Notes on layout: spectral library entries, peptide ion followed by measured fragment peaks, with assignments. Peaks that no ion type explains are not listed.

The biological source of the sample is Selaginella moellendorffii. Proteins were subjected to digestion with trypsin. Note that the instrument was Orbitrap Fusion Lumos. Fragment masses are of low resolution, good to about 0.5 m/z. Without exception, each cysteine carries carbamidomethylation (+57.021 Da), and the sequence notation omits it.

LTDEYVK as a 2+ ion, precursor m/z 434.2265
[187.2,7%] "a2";[215.2,11%] "b2"
[327.3,2%] "y5²⁺";[409.4,3%] "y3"
[425.5,100%] "p-H2O²⁺";[538.4,3%] "y4"
[653.5,85%] "y5";[654.5,35%] "y5+i"
[703.5,2%] "b6-H2O";[721.6,5%] "b6"
[722.6,2%] "b6+i";[754.5,31%] "y6"
[755.5,14%] "y6+i"
Match probability: 0.95

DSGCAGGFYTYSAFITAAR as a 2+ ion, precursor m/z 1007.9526
[418.3,19%] "y4";[678.6,32%] "y6"
[734.5,13%] "b8-H2O";[749.7,14%] "y7"
[752.5,27%] "b8";[836.6,54%] "y8"
[837.7,15%] "y8+i";[915.6,34%] "b9"
[999.0,17%] "p-H2O²⁺";[999.7,41%] "y9"
[1000.7,23%] "y9+i";[1100.9,56%] "y10"
[1101.8,47%] "y10+i";[1161.7,17%] "b11-H2O"
[1263.9,100%] "y11";[1264.9,81%] "y11+i"
[1319.8,13%] "b13-H2O";[1411.0,25%] "y12"
[1412.0,28%] "y12+i";[1468.0,33%] "y13"
[1469.1,13%] "y13+i";[1484.9,16%] "b14"
[1525.0,30%] "y14";[1526.1,25%] "y14+i"
Match probability: 0.99